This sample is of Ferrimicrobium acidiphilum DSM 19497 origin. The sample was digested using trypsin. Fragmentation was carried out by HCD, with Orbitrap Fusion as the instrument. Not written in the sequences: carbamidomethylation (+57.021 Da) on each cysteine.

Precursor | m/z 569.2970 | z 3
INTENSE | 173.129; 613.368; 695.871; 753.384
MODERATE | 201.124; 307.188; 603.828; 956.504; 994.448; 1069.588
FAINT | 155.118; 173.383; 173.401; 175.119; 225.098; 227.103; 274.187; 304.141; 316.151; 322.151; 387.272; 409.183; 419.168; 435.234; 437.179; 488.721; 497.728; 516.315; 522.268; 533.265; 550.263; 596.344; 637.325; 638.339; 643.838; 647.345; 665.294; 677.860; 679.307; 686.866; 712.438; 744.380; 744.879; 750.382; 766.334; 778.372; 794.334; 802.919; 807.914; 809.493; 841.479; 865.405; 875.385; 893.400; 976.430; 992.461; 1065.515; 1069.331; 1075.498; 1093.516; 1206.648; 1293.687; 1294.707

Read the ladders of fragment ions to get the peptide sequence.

A neutral mass of 1704.869 Da follows from the precursor at m/z 569.2970 with charge 3+.

y series, C-terminal residue first, counted from water plus a proton (19.018):
y1 175.119: +156.101 = R
y2 274.187: +99.068 = V
y3 387.272: +113.085 = L/I
y4 516.315: +129.043 = a mass that would fit E
y5 613.368: +97.053 = P
y6 712.438: +99.070 = V
y7 841.479: +129.041 = E
y8 956.504: +115.025 = D
y9 1069.588: +113.084 = L/I
y10 1206.648: +137.060 = H
y11 1293.687: +87.039 = S
Remaining mass between the last y ion and MH+: 412.19 = residues not identified by this step

Series: b; read from: N-terminus; start: a proton (1.007):
b2 201.124: +200.117 = a gap (could be L/I + S, or T + V, in either order)
b3 316.151: +115.027 = D
b 750.382: +434.231 = residues not identified by this step
b 865.405: +115.023 = D
b 994.448: +129.043 = E
b 1093.516: +99.068 = V

Given the precursor mass, the b ion at 316.151 and the y ion at 1293.687 break bonds that are 97.05 apart: P

Together the steps give {200.117}DPSHLDEVP{129.043}LVR, with each open stretch written as its mass. I and L are not distinguished.

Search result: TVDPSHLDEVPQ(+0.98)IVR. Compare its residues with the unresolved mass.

200.117 = TV (calculated 200.116)
129.043 = Q(+0.98) (calculated 129.043)
Peptide mass: 1704.868 Da (calculated).

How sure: 99%
Ions assigned: 175.12 -> y1, 274.19 -> y2, 387.27 -> y3, 516.32 -> y4, 613.37 -> y5, 307.19 -> y5^2, 712.44 -> y6, 841.48 -> y7, 956.50 -> y8, 1069.59 -> y9, 1206.65 -> y10, 603.83 -> y10^2, 1293.69 -> y11, 647.35 -> y11^2, 695.87 -> y12^2, 753.38 -> y13^2, 802.92 -> y14^2, 201.12 -> b2, 316.15 -> b3, 750.38 -> b7, 865.41 -> b8, 994.45 -> b9, 497.73 -> b9^2, 1093.52 -> b10, 596.34 -> y5-NH3, 638.34 -> y11-H2O^2, 686.87 -> y12-H2O^2, 744.38 -> y13-H2O^2, 976.43 -> b9-H2O, 488.72 -> b9-H2O^2, 1075.50 -> b10-H2O, 173.13 -> a2, 1065.52 -> a10, 225.10 -> internal-SH, 227.10 -> internal-PQ(+0.98), 304.14 -> internal-PSH-H2O, 322.15 -> internal-PSH, 435.23 -> internal-PSHL, 437.18 -> internal-DPSH, 550.26 -> internal-PSHLD, 679.31 -> internal-PSHLDE, 744.88 -> y13-H2O^2 isotope